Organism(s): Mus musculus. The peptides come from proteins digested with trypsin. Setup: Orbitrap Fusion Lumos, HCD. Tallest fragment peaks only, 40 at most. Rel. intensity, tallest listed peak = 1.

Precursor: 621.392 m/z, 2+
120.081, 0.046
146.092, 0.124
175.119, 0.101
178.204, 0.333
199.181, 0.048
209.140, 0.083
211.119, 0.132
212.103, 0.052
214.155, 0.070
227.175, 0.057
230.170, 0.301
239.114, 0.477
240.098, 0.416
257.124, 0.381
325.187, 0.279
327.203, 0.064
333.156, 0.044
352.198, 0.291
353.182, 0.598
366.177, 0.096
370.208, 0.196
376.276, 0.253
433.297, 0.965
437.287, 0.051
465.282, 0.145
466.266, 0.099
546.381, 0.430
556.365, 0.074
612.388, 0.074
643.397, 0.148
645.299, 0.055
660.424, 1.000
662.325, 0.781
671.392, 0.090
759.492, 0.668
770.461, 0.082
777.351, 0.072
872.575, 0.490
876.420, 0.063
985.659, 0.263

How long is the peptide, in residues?
The peptide is 9 residues long.

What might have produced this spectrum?
QQILVNIGK(tmt) (prob. 99%)

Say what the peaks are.
660.424 (y4); 433.297 (y2); 759.492 (y5); 353.182 (b3-NH3); 872.575 (y6); 239.114 (b2-H2O); 546.381 (y3); 240.098 (b2-NH3); 257.124 (b2); 230.170 (intact tag); 352.198 (b3-H2O); 985.659 (y7); 376.276 (y1); 370.208 (b3); 643.397 (y4-NH3); 465.282 (b4-H2O); 466.266 (b4-NH3); 612.388 (precursor-H2O^2+); 327.203 (internal LVN); 227.175 (internal IL); 199.181 (internal IL-CO)

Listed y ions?
y1, y2, y3, y4, y5, y6 and y7.

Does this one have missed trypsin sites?
The peptide contains none.

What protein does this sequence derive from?
Gasdermin-D (Gsdmd, Q9D8T2), residues 312 to 320.

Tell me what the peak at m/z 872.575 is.
m/z 872.575 is y6: the last 6 residues (LVNIGK), charge 1+.